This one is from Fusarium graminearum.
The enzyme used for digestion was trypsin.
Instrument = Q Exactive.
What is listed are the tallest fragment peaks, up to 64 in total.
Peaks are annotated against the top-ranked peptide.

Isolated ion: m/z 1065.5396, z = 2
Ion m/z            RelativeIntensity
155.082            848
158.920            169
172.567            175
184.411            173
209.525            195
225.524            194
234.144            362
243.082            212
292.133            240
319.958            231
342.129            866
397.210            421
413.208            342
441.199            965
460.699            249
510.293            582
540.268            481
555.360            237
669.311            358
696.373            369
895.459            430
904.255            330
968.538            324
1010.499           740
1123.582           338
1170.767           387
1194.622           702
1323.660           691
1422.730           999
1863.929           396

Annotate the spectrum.
m/z 234.144: y2 +SK
m/z 397.210: y3 +Y
m/z 510.293: y4 +L
m/z 696.373: y5 +W
m/z 1010.499: y8 +DQA
m/z 1123.582: y9 +L
m/z 1194.622: y10 +A
m/z 1323.660: y11 +E
m/z 1422.730: y12 +V
m/z 155.082: b2 +GP
m/z 342.129: int PDE
m/z 441.199: int PDEV
m/z 540.268: int PDEVV
m/z 669.311: int PDEVVE

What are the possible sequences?
GPLPDEVVEALDQAWLYSK (99%)

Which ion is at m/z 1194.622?
The identity of the m/z 1194.622 peak is y10: the last 10 residues (ALDQAWLYSK), charge 1+.